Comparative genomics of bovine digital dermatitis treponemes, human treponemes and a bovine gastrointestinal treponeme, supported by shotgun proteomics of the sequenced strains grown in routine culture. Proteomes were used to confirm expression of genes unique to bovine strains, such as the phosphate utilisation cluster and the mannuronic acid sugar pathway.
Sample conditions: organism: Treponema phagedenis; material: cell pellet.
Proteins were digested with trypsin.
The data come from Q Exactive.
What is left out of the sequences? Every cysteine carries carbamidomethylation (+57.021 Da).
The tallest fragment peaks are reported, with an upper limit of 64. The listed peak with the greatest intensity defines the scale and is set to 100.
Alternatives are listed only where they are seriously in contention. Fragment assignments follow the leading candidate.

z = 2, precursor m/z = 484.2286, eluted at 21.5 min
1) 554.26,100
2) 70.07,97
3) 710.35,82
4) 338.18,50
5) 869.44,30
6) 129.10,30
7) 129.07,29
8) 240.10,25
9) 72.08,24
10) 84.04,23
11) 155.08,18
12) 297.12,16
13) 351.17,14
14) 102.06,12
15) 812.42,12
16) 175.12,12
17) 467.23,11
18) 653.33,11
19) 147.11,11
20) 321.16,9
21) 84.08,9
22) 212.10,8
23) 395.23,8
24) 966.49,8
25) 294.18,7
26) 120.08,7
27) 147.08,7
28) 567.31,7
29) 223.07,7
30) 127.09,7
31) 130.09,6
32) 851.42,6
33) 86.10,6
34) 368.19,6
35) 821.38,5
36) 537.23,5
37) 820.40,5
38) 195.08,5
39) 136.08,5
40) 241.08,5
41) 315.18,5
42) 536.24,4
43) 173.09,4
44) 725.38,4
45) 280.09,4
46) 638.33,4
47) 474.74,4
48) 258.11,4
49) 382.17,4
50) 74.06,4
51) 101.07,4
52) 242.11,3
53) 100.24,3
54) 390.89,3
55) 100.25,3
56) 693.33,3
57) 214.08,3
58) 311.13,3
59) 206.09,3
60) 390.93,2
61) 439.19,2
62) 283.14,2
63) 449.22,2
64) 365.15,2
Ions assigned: y1 175.12, y2 338.18, y3 467.23, y4 554.26, y5 653.33, y6 710.35, b2 258.11, y2-NH3 321.16, y3-H2O 449.22, y4-H2O 536.24, y4-NH3 537.23, y6-NH3 693.33, y7-H2O 820.40, y7-NH3 821.38, b2-H2O 240.10, b2-NH3 241.08, b3-H2O 297.12, a1 102.06, V immonium 72.08, E-H2O immonium 84.04, Q immonium 101.07, Y immonium 136.08
Top hit: EQGVSEYR 99%
Mods: none; Molecular formula: C40H62N12O16; Theoretical neutral mass: 966.4407 Da; Precursor mass error: +2.0 ppm; Cleavages seen: 6 of 7; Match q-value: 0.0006; Observed mass: 966.443 Da; Order not fixed by the main ion series: E1-Q2